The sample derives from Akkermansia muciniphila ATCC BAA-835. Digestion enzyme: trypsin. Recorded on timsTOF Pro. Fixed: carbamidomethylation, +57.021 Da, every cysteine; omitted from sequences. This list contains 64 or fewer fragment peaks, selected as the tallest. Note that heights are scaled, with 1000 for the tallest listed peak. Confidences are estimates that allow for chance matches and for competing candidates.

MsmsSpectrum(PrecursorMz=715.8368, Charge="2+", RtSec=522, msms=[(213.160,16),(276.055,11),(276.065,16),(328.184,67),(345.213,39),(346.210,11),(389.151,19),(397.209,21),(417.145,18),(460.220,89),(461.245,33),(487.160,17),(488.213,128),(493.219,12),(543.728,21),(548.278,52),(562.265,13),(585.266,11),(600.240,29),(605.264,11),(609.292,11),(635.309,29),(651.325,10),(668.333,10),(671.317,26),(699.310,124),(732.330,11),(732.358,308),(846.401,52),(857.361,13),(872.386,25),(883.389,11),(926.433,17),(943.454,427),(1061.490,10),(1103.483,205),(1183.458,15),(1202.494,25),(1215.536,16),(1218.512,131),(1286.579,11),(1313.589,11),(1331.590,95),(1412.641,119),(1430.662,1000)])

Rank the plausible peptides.
VIDCPNPSSGQTR - very strong, 99%

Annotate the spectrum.
461.25 -> y4+, 548.28 -> y5+, 635.31 -> y6+, 732.36 -> y7+, 846.40 -> y8+, 943.45 -> y9+, 1103.48 -> y10+, 1218.51 -> y11+, 1331.59 -> y12+, 213.16 -> b2+, 328.18 -> b3+, 488.21 -> b4+, 585.27 -> b5+, 699.31 -> b6+, 883.39 -> b8+, 926.43 -> y9-NH3+, 543.73 -> y10-NH3++, 1313.59 -> y12-H2O+, 460.22 -> a4+, 671.32 -> a6+, 1430.66 -> p+, 276.07 -> internal DC, 487.16 -> internal DCPN